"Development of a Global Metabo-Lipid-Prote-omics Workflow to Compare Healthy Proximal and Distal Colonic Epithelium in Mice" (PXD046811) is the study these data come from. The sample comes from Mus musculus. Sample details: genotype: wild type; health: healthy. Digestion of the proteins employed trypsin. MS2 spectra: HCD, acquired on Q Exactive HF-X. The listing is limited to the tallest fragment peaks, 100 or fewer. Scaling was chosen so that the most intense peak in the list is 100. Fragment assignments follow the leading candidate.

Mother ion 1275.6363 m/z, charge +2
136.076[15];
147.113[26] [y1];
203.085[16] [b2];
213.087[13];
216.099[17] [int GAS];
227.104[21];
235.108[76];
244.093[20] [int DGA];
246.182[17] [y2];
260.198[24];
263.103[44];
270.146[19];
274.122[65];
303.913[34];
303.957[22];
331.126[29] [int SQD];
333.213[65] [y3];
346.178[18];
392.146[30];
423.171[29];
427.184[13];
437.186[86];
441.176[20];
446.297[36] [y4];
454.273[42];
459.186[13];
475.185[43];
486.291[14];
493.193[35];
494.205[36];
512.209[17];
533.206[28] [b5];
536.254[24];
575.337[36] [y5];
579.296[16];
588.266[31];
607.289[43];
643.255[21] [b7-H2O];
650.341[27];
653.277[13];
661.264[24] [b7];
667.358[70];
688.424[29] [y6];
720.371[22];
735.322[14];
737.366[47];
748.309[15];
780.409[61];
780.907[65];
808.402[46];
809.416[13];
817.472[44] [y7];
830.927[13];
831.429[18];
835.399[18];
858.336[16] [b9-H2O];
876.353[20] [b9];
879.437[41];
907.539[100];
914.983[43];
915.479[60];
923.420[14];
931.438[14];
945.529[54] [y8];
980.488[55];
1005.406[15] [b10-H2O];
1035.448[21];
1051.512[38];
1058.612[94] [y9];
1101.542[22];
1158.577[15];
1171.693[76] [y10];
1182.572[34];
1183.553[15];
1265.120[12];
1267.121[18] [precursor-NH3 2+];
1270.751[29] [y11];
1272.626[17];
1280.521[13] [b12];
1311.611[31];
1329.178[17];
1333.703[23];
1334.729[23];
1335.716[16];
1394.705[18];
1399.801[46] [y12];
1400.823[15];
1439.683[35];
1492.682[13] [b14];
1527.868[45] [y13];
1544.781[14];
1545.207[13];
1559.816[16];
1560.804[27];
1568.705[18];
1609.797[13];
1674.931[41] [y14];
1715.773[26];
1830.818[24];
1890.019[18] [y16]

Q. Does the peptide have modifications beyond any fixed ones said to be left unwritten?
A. None.

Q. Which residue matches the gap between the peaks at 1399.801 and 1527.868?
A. The two peaks differ by 128.067; this matches glutamine (Q), residue mass 128.059.

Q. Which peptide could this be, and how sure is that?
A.
  AMSQDGASQFQEVILQELELSVK: 90%
Likely co-fragmented peptide: LC[Carbamidomethyl]YVALDFEQEMATAASSSSLEK (2+, m/z 1275.59): b2 274.122, b3 437.186, b4 536.254, b5 607.289, y6 650.341, y7 737.366, y8 808.402, b7 835.399, y10 980.488, y12 1182.572, y13 1311.611, y15 1568.705, y16 1715.773, y17 1830.818